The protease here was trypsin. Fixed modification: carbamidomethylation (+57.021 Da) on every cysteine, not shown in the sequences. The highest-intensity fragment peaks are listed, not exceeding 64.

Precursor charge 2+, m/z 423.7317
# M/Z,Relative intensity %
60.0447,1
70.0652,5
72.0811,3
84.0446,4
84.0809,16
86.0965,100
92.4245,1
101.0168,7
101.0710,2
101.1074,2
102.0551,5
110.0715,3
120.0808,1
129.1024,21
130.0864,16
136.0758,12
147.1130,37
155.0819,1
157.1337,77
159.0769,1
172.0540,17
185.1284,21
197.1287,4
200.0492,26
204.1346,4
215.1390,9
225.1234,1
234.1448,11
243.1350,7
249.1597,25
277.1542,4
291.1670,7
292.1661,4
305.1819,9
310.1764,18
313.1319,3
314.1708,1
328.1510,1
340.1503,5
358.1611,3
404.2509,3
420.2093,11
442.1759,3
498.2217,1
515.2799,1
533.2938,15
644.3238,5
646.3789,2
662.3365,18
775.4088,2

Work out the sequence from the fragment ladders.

Neutral precursor mass: 845.449 Da, from m/z 423.7317 at charge 2+.

y series, read from the C-terminus, starting from water plus a proton (19.018):
y1 147.1130: +128.0952 = K
y2 234.1448: +87.0318 = S
y3 305.1819: +71.0371 = A
y4 420.2093: +115.0274 = D
y5 533.2938: +113.0845 = L/I
y6 662.3365: +129.0427 = E
Remainder from the last y ion to MH+: 184.12 = a gap (could be A + L/I, in either order)

The b-ion series, read from the N-terminus, with a start of 1.007 (one proton):
b2 185.1284: +184.1211 = a gap (could be A + L/I, in either order)
b3 314.1708: +129.0424 = E

Reading, N- to C-terminus: (184.1211 Da)ELDASK (unresolved stretches are given as masses). L stands for leucine or isoleucine, which have the same mass.

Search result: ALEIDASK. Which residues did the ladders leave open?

184.1211: AL, 184.121 by calculation
The peptide's calculated mass is 845.449 Da.

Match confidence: 99%
Identified fragments:
imm S 60.0447
imm E-18 84.0446
imm K-17 84.0809
imm L/I 86.0965
imm K 101.1074
imm E 102.0551
y1-18 129.1024
y1-17 130.0864
y1 147.1130
a2 157.1337
internal AS 159.0769
b2 185.1284
internal LE-28 215.1390
internal LE-18 225.1234
y2 234.1448
internal LE 243.1350
y3 305.1819
b3 314.1708
internal EID-18 340.1503
internal EID 358.1611
y4 420.2093
y5-18 515.2799
y5 533.2938
y6-18 644.3238
y6 662.3365